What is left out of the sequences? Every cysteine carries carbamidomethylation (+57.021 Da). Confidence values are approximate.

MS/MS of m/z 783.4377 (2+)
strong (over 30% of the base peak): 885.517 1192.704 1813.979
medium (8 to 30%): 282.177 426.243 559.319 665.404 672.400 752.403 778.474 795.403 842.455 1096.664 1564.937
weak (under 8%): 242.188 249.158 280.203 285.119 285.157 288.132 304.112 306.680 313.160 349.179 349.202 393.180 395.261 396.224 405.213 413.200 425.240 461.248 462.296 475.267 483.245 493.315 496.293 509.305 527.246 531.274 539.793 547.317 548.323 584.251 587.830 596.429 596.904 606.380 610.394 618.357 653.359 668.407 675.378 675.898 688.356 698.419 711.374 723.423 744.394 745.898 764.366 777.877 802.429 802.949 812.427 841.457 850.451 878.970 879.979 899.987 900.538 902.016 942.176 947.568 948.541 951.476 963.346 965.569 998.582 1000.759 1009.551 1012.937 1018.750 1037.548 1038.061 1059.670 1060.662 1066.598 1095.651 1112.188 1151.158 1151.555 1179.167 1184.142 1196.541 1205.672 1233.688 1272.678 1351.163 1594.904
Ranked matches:
#1 (pyro)-QVYPPINVLPSLSR (confidence 0.99)
Modifications: cyclisation to pyroglutamate on the N-terminus
Molecular formula: C73H116N18O20
Calculated mass: 1564.8613 Da
Error: -0.3 ppm
Share of listed intensity explained: 27%
Backbone bonds with an ion: 6 of 13
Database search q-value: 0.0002
Protein match: V-type proton ATPase subunit B, kidney isoform (Atp6v1b1, Q91YH6)
Protein positions: 381-394
Precursor neutral mass: 1564.861 Da
Fragment annotation: 559.319 y5; 672.400 y6 +L; 885.517 y8 +NV; 1095.651 y10 +PI; 548.323 y10^2; 1192.704 y11 +P; 795.403 b7

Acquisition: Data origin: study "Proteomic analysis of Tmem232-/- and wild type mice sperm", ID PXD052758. Organism: Mus musculus. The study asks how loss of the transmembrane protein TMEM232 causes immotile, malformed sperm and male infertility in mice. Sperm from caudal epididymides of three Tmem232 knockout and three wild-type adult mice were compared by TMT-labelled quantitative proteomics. Conditions of this sample: material: sperm from caudal epididymis; time: 8 weeks old; multiplexed genotypes: Tmem232 knockout and wild type. Enzyme: trypsin. Spectra from timsTOF Pro. Where isotope peaks gave a fragment's charge, it was converted to its singly charged m/z.